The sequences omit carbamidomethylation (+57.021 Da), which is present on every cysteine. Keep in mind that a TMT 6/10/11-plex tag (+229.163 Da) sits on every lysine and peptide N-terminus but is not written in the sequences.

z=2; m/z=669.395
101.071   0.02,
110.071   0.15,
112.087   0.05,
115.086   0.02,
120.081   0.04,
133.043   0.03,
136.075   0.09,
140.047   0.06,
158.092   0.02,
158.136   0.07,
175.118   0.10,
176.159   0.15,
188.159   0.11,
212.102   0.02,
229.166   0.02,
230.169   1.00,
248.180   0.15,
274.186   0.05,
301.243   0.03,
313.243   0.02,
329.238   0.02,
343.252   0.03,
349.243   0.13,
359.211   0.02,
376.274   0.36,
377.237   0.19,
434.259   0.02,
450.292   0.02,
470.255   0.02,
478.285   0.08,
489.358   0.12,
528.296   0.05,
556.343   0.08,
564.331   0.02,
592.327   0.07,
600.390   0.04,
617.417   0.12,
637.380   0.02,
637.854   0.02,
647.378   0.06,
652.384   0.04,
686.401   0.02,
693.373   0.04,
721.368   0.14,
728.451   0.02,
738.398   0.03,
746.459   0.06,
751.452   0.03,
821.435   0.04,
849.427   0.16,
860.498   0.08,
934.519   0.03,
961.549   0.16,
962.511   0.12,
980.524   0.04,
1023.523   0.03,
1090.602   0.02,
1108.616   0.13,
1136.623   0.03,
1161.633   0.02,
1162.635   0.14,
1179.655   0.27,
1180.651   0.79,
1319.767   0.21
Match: FTNEQLK
Certainty: 90%
Alternative assignments: FTNEQIK, 10%
Leucine and isoleucine cannot be told apart here.
Mods: only the fixed ones
Molecular formula: C55[13C]8H102N12[15N]2O17
Theoretical neutral mass: 1336.7756 Da
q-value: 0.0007
Measured neutral mass: 1336.775 Da
Residues whose order the peaks leave open: none
Matched peaks (top candidate):
230.169 → cleaved tag
376.274 → y1
377.237 → b1
849.427 → b5
961.549 → y6
721.368 → b4
349.243 → a1
489.358 → y2
617.417 → y3
962.511 → b6
478.285 → b2
860.498 → y5
592.327 → b3
746.459 → y4
821.435 → a5
120.081 → imm F
693.373 → a4
600.390 → y3-NH3
934.519 → a6
450.292 → a2
564.331 → a3
728.451 → y4-H2O
101.071 → imm Q

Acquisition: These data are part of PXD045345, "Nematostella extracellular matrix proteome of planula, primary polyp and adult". Taxon: Nematostella vectensis. Conditions of this sample: material: decellularized mesoglea (extracellular matrix). Protease: trypsin. Measured on Q Exactive.